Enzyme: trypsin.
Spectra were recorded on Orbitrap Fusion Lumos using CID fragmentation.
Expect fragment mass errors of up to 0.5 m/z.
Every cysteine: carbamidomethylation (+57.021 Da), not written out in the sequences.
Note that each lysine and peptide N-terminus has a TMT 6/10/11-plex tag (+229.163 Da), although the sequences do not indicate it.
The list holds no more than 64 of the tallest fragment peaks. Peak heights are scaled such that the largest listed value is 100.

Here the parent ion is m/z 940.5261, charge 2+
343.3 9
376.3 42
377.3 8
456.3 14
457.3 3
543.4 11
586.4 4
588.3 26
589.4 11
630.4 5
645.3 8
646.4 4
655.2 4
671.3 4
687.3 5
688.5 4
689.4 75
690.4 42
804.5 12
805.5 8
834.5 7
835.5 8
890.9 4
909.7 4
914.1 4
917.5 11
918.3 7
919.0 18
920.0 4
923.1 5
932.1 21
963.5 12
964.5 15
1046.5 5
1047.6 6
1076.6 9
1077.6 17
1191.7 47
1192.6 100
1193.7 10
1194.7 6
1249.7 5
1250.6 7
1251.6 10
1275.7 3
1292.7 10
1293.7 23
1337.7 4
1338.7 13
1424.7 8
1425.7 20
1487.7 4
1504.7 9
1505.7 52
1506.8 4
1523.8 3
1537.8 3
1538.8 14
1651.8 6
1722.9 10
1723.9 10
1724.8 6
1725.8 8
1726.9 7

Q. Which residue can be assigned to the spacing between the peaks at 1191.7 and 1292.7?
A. It works out to 101.0, which fits threonine (T) (residue mass 101.0).

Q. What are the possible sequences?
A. LLSSGFEIDTPDK - 99%

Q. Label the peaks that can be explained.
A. 376.3 y1 +K, 588.3 y3 +PD, 689.4 y4 +T, 804.5 y5 +D, 917.5 y6 +I, 1046.5 y7 +E, 1250.6 y9 +GF, 1337.7 y10 +S, 1424.7 y11 +S, 1537.8 y12 +L, 343.3 b1 +L, 456.3 b2 +L, 543.4 b3 +S, 630.4 b4 +S, 687.3 b5 +G, 834.5 b6 +F, 963.5 b7 +E, 1076.6 b8 +I, 1191.7 b9 +D, 1292.7 b10 +T, 1504.7 b12 +PD, 671.3 y4-H2O, 1275.7 b10-NH3, 1487.7 b12-NH3, 377.3 y1 M+1, 457.3 b2 M+1, 589.4 y3 M+1, 690.4 y4 M+1, 918.3 y6 M+1